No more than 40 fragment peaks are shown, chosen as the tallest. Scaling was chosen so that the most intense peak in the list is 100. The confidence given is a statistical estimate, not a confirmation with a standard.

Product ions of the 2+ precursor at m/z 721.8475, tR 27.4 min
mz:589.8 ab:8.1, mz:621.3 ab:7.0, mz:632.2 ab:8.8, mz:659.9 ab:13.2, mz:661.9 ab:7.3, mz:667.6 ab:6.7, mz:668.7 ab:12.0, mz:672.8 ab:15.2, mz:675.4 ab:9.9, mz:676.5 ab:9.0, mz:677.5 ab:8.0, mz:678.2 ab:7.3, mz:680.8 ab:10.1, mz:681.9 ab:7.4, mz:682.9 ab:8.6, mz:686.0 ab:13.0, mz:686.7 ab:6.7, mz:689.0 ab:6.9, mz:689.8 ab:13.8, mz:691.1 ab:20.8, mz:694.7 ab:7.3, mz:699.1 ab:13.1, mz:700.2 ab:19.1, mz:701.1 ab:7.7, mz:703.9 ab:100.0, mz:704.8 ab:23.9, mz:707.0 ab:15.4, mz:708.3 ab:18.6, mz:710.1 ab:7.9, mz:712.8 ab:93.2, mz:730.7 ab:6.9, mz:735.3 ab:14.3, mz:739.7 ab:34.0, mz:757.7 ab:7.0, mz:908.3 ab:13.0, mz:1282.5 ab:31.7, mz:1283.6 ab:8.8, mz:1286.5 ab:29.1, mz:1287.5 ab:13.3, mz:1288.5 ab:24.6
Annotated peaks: 621.3 (y5) | 691.1 (y6-NH3) | 708.3 (y6) | 712.8 (precursor-H2O^2+) | 735.3 (b4) | 908.3 (y8)
Rank 1: [TMTpro]-TEAESNSNMR
How sure: 0.90
Not ruled out: n/a
Mass error: +0.9 ppm
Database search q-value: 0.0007
Protein match: Pericentriolar material 1 protein (PCM1, Q15154)
Residues: 1532-1541
Protein's organism: Homo sapiens
Observed mass: 1441.680 Da
Order taken from the database: T1-E2, A3-E4, N6-R10

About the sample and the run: The sample was taken from Homo sapiens. Conditions of this sample: strain: neuroblastoma cell line expressing inducible ALK-BirA*; material: cells; extract: streptavidin pull-down of biotinylated proteins. Proteolysis was carried out with trypsin. Mass spectrometer Orbitrap Fusion Lumos, fragmentation CID. Expect fragment mass errors of up to 0.5 m/z.